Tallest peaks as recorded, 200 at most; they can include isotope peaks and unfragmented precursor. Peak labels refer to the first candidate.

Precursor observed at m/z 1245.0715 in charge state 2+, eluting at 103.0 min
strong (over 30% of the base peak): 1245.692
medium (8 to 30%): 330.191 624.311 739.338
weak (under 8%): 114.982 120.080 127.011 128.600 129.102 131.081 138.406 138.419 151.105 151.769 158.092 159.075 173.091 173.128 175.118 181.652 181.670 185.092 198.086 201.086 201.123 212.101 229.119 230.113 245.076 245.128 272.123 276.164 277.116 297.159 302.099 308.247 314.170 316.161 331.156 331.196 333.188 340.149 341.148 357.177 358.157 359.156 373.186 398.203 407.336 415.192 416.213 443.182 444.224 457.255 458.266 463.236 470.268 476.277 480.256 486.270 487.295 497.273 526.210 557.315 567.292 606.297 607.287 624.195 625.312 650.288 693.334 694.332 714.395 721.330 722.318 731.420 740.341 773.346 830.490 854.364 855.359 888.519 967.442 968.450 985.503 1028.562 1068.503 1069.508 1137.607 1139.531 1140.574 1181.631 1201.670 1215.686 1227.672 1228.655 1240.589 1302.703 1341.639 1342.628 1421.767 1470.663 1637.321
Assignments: imm(F) (120.08), a2 (131.08), y1-NH3 (158.09), b2 (159.08), int. TA (173.09), y1 (175.12), int. AE (201.09), int. ID-CO (201.12), b3-H2O (212.10), int. ID (229.12), b3 (230.11), int. DE (245.08), int. AAE (272.12), y2 (276.16), int. FE (277.12), int. DEG (302.10), int. AEI (314.17), y3-NH3 (316.16), y3 (333.19), b4-H2O (341.15), b4 (359.16), y4-NH3 (463.24), y4 (480.26), y5 (567.29), y6-H2O (606.30), y6-NH3 (607.29), y6 (624.31), y6 M+1 (625.31), y7-H2O (721.33), y7-NH3 (722.32), y7 (739.34), y7 M+1 (740.34), b8 (773.35), y8 (854.36), y9 (967.44), y9 M+1 (968.45), y10 (1068.50), y10 M+1 (1069.51), y11 (1139.53), y12 (1240.59), y13 (1341.64), y14 (1470.66)
ID: SAAEIDEGVFETTATIDN(+0.98)GSFGTR (prob. 99%)
Chemical formula: C105H161N27O43
Mass error: +1.7 ppm
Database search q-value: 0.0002
Protein: Polyribonucleotide nucleotidyltransferase (pnp, P9WI57)
Position in protein: 2-25
Precursor neutral mass: 2488.128 Da
Residues the ladder does not order: S1-A2, I5-G8, V9-F10

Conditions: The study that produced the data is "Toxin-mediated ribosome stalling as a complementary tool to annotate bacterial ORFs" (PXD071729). Species: Mycobacterium tuberculosis H37Rv. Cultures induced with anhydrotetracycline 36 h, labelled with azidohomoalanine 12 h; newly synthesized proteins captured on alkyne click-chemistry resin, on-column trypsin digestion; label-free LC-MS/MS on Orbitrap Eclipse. Proteins were cut into peptides with trypsin. Spectra were acquired on Orbitrap Eclipse.